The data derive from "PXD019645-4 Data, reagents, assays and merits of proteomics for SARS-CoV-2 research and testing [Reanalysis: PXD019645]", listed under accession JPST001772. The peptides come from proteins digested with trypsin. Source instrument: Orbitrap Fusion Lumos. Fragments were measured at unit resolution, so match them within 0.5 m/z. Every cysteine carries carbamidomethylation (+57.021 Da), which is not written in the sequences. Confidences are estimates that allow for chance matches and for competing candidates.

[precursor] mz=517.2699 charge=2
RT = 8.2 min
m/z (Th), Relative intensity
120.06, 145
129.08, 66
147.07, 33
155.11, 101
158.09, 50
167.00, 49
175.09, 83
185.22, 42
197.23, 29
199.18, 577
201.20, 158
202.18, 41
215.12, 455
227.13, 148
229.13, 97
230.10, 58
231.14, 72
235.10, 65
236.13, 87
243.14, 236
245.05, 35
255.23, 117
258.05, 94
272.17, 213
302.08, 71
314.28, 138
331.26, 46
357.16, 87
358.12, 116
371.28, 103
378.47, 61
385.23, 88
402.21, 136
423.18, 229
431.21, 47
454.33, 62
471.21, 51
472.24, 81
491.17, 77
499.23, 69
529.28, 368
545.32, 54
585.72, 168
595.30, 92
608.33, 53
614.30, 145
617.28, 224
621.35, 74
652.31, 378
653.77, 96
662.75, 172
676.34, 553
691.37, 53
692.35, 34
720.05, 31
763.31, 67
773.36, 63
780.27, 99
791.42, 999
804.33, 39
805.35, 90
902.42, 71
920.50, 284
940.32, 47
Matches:
1. IEDFGTVPR 99%
Modified residues: none
Chemical formula: C46H72N12O15
Theoretical neutral mass: 1032.5240 Da
Precursor mass error: +1.2 ppm
Backbone bonds with an ion: 8 of 8
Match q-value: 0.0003
Interpreted peaks:
120.06  immonium F
158.09  y1-NH3
175.09  y1
215.12  a2
243.14  b2
255.23  y2-NH3
272.17  y2
358.12  b3
371.28  y3
454.33  y4-H2O
472.24  y4
529.28  y5
676.34  y6
773.36  y7-H2O
791.42  y7
902.42  y8-H2O
920.50  y8